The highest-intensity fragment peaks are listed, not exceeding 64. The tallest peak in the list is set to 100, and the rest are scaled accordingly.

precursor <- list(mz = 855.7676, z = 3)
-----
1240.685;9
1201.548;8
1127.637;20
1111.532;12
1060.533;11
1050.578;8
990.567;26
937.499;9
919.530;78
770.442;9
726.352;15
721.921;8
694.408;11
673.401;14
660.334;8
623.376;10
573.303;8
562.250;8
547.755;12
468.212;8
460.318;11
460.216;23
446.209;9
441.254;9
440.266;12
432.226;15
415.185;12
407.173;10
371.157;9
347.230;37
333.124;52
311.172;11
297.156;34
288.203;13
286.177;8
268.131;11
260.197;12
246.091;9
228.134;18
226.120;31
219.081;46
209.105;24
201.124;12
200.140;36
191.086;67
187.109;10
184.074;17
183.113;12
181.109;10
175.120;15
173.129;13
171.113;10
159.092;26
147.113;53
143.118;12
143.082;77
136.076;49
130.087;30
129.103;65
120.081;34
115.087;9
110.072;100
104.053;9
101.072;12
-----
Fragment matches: 147.113 y1 +K; 260.197 y2 +L; 347.230 y3 +S; 460.318 y4 +I; 623.376 y5 +Y; 694.408 y6 +A; 919.530 y8 +PQ; 990.567 y9 +A; 1127.637 y10 +H; 1060.533 y18^2; 219.081 b2 +SM; 333.124 b3 +N; 446.209 b4 +L; 460.216 b8^2; 129.103 y1-H2O; 130.087 y1-NH3; 191.086 a2; 173.129 internal IS-CO; 181.109 internal HA-CO; 183.113 internal IS-H2O; 200.140 internal NL-CO; 201.124 internal IS; 209.105 internal HA; 226.120 internal PQ; 228.134 internal NL; 246.091 internal MN; 297.156 internal APQ; 407.173 internal YGW; 573.303 internal PQAYI; 660.334 internal PQAYIS; 101.072 imm Q; 104.053 imm M; 110.072 imm H; 136.076 imm Y; 159.092 imm W
Candidate sequences:
1) SMNLTEDKYGWLHAPQAYISLK - 0.99
Formula: C117H177N29O34S
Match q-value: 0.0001
Protein: 1,4-alpha-glucan-branching enzyme (NCU05429, V5IQZ6)
Neutral mass: 2564.281 Da
Stretches of unproven order: S1-M2, T5-K8, Y9-L12, P15-Q16

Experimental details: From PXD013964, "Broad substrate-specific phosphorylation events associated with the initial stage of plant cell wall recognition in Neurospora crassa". The origin of the sample is Neurospora crassa. Recorded for this sample: strain: FGSC 2489; genotype: wild type; medium: Vogel's salts, pre-grown on 2% sucrose; treatment: D-xylose; dose: 2 mM; time: 2 minute. Proteolysis: trypsin. Spectra from Q Exactive.